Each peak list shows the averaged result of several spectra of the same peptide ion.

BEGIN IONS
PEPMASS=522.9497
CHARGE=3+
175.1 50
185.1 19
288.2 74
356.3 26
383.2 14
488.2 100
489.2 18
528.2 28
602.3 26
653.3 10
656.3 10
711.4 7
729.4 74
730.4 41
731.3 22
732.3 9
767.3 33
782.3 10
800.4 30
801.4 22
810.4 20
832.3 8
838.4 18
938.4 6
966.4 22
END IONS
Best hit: RPQEQQAQLAEIR (almost certain, 99%)
Calculated monoisotopic mass: 1565.8274 Da; Intensity explained: 74%; Order taken from the database: R1-Q6, A10-E11
Annotated peaks: 175.1 (y1), 288.2 (y2), 356.3 (y6-H2O^2+), 488.2 (y4), 489.2 (y4 iso1), 711.4 (y6-H2O), 729.4 (y6), 730.4 (y6 iso1), 767.3 (b6), 800.4 (y7), 810.4 (a7), 838.4 (b7), 938.4 (a8), 966.4 (b8)

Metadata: Species: Zea mays. Acquired with HCD fragmentation. Fragment masses are of low resolution, good to about 0.5 m/z.